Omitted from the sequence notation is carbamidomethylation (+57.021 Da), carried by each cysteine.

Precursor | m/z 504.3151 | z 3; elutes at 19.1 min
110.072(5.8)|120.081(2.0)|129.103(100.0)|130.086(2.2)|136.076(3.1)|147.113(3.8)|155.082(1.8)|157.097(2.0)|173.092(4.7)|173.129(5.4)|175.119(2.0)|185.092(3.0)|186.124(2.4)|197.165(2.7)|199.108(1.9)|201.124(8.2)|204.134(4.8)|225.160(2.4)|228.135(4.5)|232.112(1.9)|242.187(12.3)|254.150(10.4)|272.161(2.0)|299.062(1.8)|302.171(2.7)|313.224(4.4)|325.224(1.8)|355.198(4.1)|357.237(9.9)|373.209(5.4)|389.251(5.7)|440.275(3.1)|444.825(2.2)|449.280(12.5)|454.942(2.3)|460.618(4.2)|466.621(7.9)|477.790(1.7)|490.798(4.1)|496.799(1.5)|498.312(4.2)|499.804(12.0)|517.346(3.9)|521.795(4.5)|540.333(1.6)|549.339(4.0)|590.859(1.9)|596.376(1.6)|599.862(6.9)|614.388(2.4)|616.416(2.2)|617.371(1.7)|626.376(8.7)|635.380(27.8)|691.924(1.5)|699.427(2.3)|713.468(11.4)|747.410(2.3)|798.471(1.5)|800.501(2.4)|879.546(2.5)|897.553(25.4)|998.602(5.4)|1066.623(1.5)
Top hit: LKATVTPSPVKGKGK
Probability: 99%
Alternatives: none
Mass error: -0.5 ppm
Explained intensity: 87%
Bonds covered: 13 of 14
From protein: Nuclear ubiquitous casein and cyclin-dependent kinase substrate 1 (NUCKS1, Q9H1E3)
Protein positions: 174-188
Protein's organism: Homo sapiens
Precursor neutral mass: 1509.923 Da
Peak assignments: 129.103 -> y1-H2O | 130.086 -> y1-NH3 | 147.113 -> y1 | 155.082 -> internal AT-H2O | 157.097 -> internal PS-CO | 173.092 -> internal AT | 173.129 -> internal TV-CO | 185.092 -> internal PS | 186.124 -> y2-H2O | 199.108 -> internal TP | 201.124 -> internal TV | 204.134 -> y2 | 225.160 -> b2-NH3 | 242.187 -> b2 | 254.150 -> internal ATV-H2O | 272.161 -> internal ATV | 302.171 -> internal TVT | 313.224 -> b3 | 325.224 -> internal PVK | 357.237 -> y7²⁺ | 373.209 -> internal ATVT | 389.251 -> y4 | 440.275 -> y9-H2O²⁺ | 449.280 -> y9²⁺ | 466.621 -> y14³⁺ | 490.798 -> y10-H2O²⁺ | 498.312 -> precursor-H2O³⁺ | 499.804 -> y10²⁺ | 517.346 -> y5 | 540.333 -> y11-H2O²⁺ | 549.339 -> y11²⁺ | 590.859 -> y12-H2O²⁺ | 596.376 -> b6-H2O | 599.862 -> y12²⁺ | 614.388 -> b6 | 616.416 -> y6 | 626.376 -> y13-H2O²⁺ | 635.380 -> y13²⁺ | 699.427 -> y14²⁺ | 713.468 -> y7 | 798.471 -> b8 | 800.501 -> y8 | 879.546 -> y9-H2O | 897.553 -> y9 | 998.602 -> y10

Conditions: Sample species: Homo sapiens. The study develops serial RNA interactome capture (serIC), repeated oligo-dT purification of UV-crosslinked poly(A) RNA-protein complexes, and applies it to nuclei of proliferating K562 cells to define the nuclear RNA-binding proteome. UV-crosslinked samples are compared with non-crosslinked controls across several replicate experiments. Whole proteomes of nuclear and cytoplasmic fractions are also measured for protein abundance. Recorded for this sample: strain: K562; material: cytoplasmic fraction; extract: total protein; method: nanoLC-MS/MS Q Exactive Plus, data-dependent. Protease for the digest: trypsin. Tandem mass spectra were obtained by HCD.